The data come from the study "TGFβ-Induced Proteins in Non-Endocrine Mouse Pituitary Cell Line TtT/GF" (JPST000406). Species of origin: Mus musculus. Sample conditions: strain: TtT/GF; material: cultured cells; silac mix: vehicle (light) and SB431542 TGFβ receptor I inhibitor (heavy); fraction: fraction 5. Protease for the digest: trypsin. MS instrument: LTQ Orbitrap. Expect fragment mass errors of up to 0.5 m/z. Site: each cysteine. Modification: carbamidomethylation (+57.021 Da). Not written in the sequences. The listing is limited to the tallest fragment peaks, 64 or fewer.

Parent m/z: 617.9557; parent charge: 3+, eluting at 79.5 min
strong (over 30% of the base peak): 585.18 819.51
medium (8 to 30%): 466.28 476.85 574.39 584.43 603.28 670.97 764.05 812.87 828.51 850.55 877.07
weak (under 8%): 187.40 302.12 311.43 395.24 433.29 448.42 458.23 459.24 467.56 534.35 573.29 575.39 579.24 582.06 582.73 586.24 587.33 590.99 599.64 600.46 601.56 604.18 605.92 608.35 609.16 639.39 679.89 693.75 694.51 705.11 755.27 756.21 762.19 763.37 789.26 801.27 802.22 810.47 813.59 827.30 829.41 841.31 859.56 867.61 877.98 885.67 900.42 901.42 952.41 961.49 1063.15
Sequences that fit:
1. VPEWCLDYWHPSEK[+6.0201] [99%]
Modifications: a heavy SILAC label on K14
Formula: C80[13C]6H116N20O24S
Error: +3.2 ppm
Share of listed intensity explained: 65%
Cleavages seen: 11 of 13
Protein's organism: Mus musculus
Neutral mass: 1850.845 Da
Peak identities: 466.28 = y4, 603.28 = y5, 789.26 = y6, 395.24 = y6++, 952.41 = y7, 476.85 = y7++, 534.35 = y8++, 590.99 = y9++, 670.97 = y10++, 764.05 = y11++, 828.51 = y12++, 877.07 = y13++, 585.18 = y13+++, 900.42 = b7, 693.75 = b10++, 850.55 = b13++, 819.51 = y12-H2O++, 604.18 = y5 iso1, 901.42 = b7 iso1